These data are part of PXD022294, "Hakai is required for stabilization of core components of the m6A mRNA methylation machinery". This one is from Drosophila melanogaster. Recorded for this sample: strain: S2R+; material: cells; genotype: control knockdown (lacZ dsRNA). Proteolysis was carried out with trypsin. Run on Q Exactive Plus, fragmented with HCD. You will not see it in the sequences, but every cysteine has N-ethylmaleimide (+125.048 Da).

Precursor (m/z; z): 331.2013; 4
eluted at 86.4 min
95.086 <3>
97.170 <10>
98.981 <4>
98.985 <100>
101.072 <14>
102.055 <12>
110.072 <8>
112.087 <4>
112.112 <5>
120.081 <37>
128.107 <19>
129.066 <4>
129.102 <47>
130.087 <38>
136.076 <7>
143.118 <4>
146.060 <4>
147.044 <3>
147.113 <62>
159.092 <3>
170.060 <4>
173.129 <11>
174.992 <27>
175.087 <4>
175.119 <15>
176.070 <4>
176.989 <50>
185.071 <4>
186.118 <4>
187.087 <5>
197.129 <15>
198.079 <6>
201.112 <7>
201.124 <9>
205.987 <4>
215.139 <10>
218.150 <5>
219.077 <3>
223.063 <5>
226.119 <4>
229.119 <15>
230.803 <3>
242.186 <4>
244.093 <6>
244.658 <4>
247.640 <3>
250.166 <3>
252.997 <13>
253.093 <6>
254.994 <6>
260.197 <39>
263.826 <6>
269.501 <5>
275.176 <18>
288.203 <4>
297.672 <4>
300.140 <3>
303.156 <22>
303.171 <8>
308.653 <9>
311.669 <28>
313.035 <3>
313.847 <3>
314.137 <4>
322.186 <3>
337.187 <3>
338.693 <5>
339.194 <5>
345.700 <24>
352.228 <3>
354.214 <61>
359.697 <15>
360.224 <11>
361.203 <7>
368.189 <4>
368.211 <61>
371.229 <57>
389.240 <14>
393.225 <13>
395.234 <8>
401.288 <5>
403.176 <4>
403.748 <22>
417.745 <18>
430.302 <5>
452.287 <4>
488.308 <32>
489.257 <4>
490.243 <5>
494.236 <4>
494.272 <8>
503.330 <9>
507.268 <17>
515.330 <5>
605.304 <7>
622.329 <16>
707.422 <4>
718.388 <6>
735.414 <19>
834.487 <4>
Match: KLHDQLVVEIK 0.99
PTMs: none
Chemical formula: C60H104N16O17
Monoisotopic mass: 1320.7765 Da
Error: -0.3 ppm
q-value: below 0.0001
Observed mass: 1320.776 Da
Stretches of unproven order: K1-L2, H3-D4
Identified fragments: 147.113: y1+; 260.197: y2+; 389.240: y3+; 488.308: y4+; 244.658: y4++; 242.186: b2+; 494.272: b4+; 247.640: b4++; 622.329: b5+; 311.669: b5++; 735.414: b6+; 368.211: b6++; 834.487: b7+; 417.745: b7++; 129.102: y1-H2O+; 130.087: y1-NH3+; 371.229: y3-H2O+; 186.118: y3-H2O++; 605.304: b5-NH3+; 303.156: b5-NH3++; 718.388: b6-NH3+; 359.697: b6-NH3++; 707.422: a6+; 494.236: int LHDQ; 101.072: imm Q; 102.055: imm E; 110.072: imm H